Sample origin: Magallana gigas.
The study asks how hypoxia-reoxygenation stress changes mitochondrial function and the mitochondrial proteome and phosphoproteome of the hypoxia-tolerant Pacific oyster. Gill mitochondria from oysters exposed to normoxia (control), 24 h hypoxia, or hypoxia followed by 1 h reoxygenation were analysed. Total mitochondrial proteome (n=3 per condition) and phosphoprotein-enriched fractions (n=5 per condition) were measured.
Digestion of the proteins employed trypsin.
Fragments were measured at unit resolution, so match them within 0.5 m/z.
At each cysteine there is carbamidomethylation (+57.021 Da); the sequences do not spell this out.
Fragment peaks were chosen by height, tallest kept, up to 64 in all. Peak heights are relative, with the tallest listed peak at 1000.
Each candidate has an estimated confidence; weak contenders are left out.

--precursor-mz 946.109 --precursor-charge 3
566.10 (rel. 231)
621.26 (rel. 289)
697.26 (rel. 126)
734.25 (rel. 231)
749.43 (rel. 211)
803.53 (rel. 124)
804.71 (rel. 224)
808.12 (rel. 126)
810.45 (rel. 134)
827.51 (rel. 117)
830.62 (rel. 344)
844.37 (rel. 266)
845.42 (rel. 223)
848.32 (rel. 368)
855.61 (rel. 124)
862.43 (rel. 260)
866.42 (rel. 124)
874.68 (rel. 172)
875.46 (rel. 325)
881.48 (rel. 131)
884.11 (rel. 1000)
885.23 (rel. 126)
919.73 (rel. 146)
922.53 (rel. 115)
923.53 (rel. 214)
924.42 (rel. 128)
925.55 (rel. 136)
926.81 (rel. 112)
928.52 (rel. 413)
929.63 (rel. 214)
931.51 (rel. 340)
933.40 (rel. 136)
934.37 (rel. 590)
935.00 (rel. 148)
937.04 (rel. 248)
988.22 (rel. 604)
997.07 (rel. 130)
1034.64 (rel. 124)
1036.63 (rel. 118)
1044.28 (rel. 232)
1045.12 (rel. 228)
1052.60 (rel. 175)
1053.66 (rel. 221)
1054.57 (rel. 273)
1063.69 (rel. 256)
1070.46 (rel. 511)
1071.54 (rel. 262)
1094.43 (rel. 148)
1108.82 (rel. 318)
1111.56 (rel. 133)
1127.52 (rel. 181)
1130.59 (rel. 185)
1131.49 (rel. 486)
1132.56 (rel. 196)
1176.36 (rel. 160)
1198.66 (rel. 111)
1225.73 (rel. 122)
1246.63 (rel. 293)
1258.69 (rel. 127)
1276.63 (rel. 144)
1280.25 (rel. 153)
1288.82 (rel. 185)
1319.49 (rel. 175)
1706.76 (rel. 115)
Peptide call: ADVTDNLDLLGTTSSSDPWNLDNMNK
Match confidence: 90%
Competing matches: none close
Neutral mass: 2835.305 Da; Order not shown by the fragments: A1-T4, D5-L7, T13-S16, P18-W19, D22-M24, N25-K26
Interpreted peaks:
566.10 (rel. 231) "?"
621.26 (rel. 289) "y5"
697.26 (rel. 126) "?"
734.25 (rel. 231) "y6"
749.43 (rel. 211) "?"
803.53 (rel. 124) "?"
804.71 (rel. 224) "y14++"
808.12 (rel. 126) "?"
810.45 (rel. 134) "?"
827.51 (rel. 117) "?"
830.62 (rel. 344) "?"
844.37 (rel. 266) "b8"
845.42 (rel. 223) "?"
848.32 (rel. 368) "y7"
855.61 (rel. 124) "y15++"
862.43 (rel. 260) "?"
866.42 (rel. 124) "?"
874.68 (rel. 172) "?"
875.46 (rel. 325) "?"
881.48 (rel. 131) "?"
884.11 (rel. 1000) "y16++"
885.23 (rel. 126) "?"
919.73 (rel. 146) "?"
922.53 (rel. 115) "?"
923.53 (rel. 214) "?"
924.42 (rel. 128) "?"
925.55 (rel. 136) "?"
926.81 (rel. 112) "?"
928.52 (rel. 413) "?"
929.63 (rel. 214) "?"
931.51 (rel. 340) "y17-H2O++"
933.40 (rel. 136) "?"
934.37 (rel. 590) "?"
935.00 (rel. 148) "?"
937.04 (rel. 248) "?"
988.22 (rel. 604) "?"
997.07 (rel. 130) "y18++"
1034.64 (rel. 124) "?"
1036.63 (rel. 118) "?"
1044.28 (rel. 232) "?"
1045.12 (rel. 228) "?"
1052.60 (rel. 175) "?"
1053.66 (rel. 221) "?"
1054.57 (rel. 273) "y19++"
1063.69 (rel. 256) "?"
1070.46 (rel. 511) "b10"
1071.54 (rel. 262) "b10 iso1"
1094.43 (rel. 148) "?"
1108.82 (rel. 318) "b21++"
1111.56 (rel. 133) "?"
1127.52 (rel. 181) "b11"
1130.59 (rel. 185) "?"
1131.49 (rel. 486) "y9"
1132.56 (rel. 196) "y9 iso1"
1176.36 (rel. 160) "?"
1198.66 (rel. 111) "?"
1225.73 (rel. 122) "y22++"
1246.63 (rel. 293) "y10"
1258.69 (rel. 127) "?"
1276.63 (rel. 144) "?"
1280.25 (rel. 153) "?"
1288.82 (rel. 185) "b24++"
1319.49 (rel. 175) "?"
1706.76 (rel. 115) "?"